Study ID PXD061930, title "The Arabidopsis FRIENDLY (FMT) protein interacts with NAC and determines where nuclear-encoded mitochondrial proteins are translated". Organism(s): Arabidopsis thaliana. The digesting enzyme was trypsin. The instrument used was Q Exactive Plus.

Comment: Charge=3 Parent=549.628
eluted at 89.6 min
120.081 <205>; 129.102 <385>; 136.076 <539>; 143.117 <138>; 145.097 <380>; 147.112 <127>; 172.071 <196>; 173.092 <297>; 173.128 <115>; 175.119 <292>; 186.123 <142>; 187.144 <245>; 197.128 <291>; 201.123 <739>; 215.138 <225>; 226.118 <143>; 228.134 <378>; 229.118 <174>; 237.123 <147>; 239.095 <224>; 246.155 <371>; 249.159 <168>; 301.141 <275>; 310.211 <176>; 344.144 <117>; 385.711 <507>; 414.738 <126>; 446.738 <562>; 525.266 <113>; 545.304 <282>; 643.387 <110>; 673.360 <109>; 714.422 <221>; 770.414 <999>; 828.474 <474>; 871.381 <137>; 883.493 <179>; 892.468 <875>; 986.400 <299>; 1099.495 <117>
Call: NGSGLINVPM[Oxidation]TFRPK, 60%; else another sequence or form, 40%
Matched peaks: 120.081 -> immonium F; 129.102 -> y1-H2O; 147.112 -> y1; 172.071 -> b2; 414.738 -> y7-CH4SO++; 446.738 -> y7++; 525.266 -> b6-NH3; 828.474 -> y7-CH4SO; 892.468 -> y7